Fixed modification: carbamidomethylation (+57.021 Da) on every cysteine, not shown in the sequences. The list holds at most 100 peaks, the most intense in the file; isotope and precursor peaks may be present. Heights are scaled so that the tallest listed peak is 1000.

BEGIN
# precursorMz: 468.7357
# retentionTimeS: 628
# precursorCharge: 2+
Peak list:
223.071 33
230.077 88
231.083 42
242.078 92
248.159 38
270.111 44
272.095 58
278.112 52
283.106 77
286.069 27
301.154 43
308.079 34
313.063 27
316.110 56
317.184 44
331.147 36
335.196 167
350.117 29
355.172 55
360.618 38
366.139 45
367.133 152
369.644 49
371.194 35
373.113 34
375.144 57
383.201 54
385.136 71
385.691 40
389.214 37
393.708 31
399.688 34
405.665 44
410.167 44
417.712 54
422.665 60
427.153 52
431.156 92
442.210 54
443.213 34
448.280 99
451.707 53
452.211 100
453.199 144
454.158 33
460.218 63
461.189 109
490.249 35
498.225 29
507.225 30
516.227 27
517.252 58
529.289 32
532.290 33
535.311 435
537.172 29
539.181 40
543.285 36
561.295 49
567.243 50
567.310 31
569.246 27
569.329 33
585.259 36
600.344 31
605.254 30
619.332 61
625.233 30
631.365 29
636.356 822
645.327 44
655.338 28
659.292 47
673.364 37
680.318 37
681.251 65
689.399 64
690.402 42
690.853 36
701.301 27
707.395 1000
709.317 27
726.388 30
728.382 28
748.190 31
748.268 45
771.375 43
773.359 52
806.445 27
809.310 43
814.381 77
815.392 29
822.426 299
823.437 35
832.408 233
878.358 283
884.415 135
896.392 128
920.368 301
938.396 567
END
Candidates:
1. NDATSISTK 99%
Calculated mass: 935.4560 Da
Error: +0.9 ppm
Backbone bonds with an ion: 7 of 8
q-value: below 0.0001
Residues whose order the peaks leave open: T8-K9
Labelled peaks: b2 (230.077), y2 (248.159), b3-H2O (283.106), y3-H2O (317.184), y3 (335.196), b4-NH3 (385.136), y4 (448.280), precursor-NH3++ (460.218), y5 (535.311), b6-NH3 (585.259), y6-NH3 (619.332), y6 (636.356), y7 (707.395), y8 (822.426)

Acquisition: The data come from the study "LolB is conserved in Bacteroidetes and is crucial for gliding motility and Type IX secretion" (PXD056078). In terms of species, the sample is from Flavobacterium johnsoniae. Membranes pelleted by ultracentrifugation, inner membrane solubilized with N-lauroylsarcosine; FASP trypsin digestion; nanoElute2 60 min gradient, C18 25 cm column; timsTOF Pro PASEF; PEAKS label-free quantification. The digestion used trypsin. The mass spectrometer used for acquisition was timsTOF Pro.